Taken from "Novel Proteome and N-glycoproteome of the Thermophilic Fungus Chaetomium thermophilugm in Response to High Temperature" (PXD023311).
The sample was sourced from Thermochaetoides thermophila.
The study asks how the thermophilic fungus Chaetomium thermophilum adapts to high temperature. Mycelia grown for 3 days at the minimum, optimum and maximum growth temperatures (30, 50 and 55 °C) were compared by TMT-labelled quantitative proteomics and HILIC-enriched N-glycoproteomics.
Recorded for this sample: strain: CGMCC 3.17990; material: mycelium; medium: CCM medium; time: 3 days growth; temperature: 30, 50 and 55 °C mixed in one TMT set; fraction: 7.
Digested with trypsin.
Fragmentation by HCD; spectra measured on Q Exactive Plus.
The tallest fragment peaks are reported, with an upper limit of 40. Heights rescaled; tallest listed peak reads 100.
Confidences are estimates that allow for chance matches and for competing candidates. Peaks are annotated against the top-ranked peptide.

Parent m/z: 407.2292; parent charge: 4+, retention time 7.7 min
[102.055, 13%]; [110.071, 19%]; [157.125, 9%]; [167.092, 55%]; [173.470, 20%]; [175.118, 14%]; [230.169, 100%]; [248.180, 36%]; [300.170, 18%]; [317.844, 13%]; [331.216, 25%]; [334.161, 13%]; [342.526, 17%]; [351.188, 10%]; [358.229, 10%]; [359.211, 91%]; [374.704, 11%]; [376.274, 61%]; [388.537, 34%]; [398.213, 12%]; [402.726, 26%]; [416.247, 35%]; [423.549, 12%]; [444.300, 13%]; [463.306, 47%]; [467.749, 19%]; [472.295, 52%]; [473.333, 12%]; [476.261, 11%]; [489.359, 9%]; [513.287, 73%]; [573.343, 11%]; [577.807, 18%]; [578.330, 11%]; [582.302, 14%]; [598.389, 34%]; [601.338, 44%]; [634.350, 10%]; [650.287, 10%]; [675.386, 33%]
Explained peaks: y(1) +K[TMT6plex] 376.274 | y(2) +S 463.306 | y(3) +D 578.330 | y(4) +P 675.386 | y(5)++ +R 416.247 | y(6)++ +H[Carbamidomethyl] 513.287 | y(6)+++ 342.526 | y(7)++ +E 577.807 | y(8)++ +L 634.350 | b(1) +[TMT6plex]-E 359.211 | b(2) +L 472.295 | b(3) +E 601.338 | b(4)++ +H[Carbamidomethyl] 398.213 | b(5)++ +R 476.261 | b(5)+++ 317.844 | b(7)++ +PD 582.302 | b(7)+++ 388.537 | b(5)-NH3++ 467.749 | a(1) 331.216 | a(2) 444.300 | a(3) 573.343 | precursor-H2O++++ 402.726 | internal H[Carbamidomethyl]R 351.188 | immonium E 102.055 | immonium H 110.071 | intact tag 230.169
Best candidate: [TMT6plex]-ELEH[Carbamidomethyl]RPDSK[TMT6plex], 90%
Calculated monoisotopic mass: 1624.8939 Da | Protein: N-acetyltransferase domain-containing protein (CTHT_0046660, G0S9P8) | Position in protein: 146-154 | Taxon: Chaetomium thermophilum | Residues the ladder does not order: none